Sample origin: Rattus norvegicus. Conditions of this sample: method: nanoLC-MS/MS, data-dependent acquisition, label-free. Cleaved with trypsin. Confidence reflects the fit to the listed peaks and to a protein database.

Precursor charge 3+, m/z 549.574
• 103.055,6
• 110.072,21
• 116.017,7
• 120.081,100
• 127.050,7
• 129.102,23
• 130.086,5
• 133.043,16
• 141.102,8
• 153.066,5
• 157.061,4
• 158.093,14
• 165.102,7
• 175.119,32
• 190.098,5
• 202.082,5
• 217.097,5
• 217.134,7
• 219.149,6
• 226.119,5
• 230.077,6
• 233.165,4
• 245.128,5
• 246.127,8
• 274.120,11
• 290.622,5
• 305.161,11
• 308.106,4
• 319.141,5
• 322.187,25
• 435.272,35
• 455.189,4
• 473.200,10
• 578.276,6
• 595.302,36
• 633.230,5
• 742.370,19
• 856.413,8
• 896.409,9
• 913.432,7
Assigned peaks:
immonium F 120.081
immonium C(cam) 133.043
y1-NH3+ 158.093
y1+ 175.119
a2+ 202.082
b2+ 230.077
int. C[+57.0215]L-CO 246.127
int. C[+57.0215]L 274.120
y2-NH3+ 305.161
int. FC[+57.0215] 308.106
int. GNF 319.141
y2+ 322.187
y3+ 435.272
b4-H2O+ 455.189
b4+ 473.200
y4-NH3+ 578.276
y4+ 595.302
b5+ 633.230
y5+ 742.370
y6+ 856.413
y7-NH3+ 896.409
y7+ 913.432
Match: [+57.0215]-GDKDC[+57.0215]TGNFC[+57.0215]LFR (0.70)
Neutral mass: 1645.700 Da